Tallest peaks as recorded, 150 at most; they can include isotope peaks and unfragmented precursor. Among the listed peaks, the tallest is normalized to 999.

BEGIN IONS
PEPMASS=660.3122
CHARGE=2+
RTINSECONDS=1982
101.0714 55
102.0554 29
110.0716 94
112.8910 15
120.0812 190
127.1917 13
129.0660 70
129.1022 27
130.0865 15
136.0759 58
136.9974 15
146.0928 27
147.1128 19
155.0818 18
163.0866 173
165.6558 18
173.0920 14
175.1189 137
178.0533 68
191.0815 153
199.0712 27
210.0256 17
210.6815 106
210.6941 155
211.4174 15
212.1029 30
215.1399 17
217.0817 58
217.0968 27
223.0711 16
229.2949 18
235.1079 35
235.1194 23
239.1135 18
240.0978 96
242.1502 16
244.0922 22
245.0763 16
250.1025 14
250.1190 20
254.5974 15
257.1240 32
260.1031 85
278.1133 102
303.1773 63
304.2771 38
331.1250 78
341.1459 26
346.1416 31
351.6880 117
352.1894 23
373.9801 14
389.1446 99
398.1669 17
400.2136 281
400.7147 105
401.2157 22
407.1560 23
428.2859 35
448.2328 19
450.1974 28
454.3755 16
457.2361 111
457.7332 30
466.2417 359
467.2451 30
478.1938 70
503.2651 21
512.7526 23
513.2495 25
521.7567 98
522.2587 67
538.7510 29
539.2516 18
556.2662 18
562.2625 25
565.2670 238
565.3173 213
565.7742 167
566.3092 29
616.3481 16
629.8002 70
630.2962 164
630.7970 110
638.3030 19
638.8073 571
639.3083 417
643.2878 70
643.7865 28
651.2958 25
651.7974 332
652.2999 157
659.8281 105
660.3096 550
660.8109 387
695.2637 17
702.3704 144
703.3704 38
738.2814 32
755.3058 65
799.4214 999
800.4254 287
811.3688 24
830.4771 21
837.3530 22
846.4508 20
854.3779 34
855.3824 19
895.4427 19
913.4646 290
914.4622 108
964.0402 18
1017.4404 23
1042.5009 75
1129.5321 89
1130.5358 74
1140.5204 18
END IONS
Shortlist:
1. (+43.01)-FSENPHVYQR [0.99]
PTMs: carbamylation on the N-terminus; Molecular formula: C58H82N18O18; Mass error: +3.3 ppm
Annotated peaks: 175.12 is y1, 303.18 is y2, 466.24 is y3, 702.37 is y5, 351.69 is y5 2+, 799.42 is y6, 400.21 is y6 2+, 913.46 is y7, 457.24 is y7 2+, 1042.50 is y8, 521.76 is y8 2+, 1129.53 is y9, 565.27 is y9 2+, 191.08 is b1, 278.11 is b2, 407.16 is b3, 755.31 is b6, 854.38 is b7, 1017.44 is b8, 448.23 is y3-H2O, 512.75 is y8-H2O 2+, 556.27 is y9-H2O 2+, 260.10 is b2-H2O, 389.14 is b3-H2O, 738.28 is b6-NH3, 837.35 is b7-NH3, 163.09 is a1, 250.12 is a2, 651.80 is precursor-NH3 2+, 660.31 is precursor 2+, 199.07 is internal-SE-H2O, 212.10 is internal-NP, 217.08 is internal-SE, 235.12 is internal-PH, 244.09 is internal-EN, 331.13 is internal-SEN, 341.15 is internal-ENP, 101.07 is imm(Q), 102.06 is imm(E), 110.07 is imm(H), 120.08 is imm(F), 136.08 is imm(Y), 352.19 is y5 2+ isotope, 400.71 is y6 2+ isotope, 401.22 is y6 2+ 2nd isotope, 457.73 is y7 2+ isotope, 467.25 is y3 isotope, 513.25 is y8-H2O 2+ isotope, 522.26 is y8 2+ isotope, 565.77 is y9 2+ isotope, 652.30 is precursor-NH3 2+ isotope, 660.81 is precursor 2+ isotope, 703.37 is y5 isotope, 800.43 is y6 isotope, 855.38 is b7 isotope, 914.46 is y7 isotope, 1130.54 is y9 isotope

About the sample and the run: The sample is from Homo sapiens. Experimental condition: strain: U2OS; material: cells; method: Q Exactive HF; fraction: F2. Cleavage enzyme: trypsin. The experiment used HCD for fragmentation.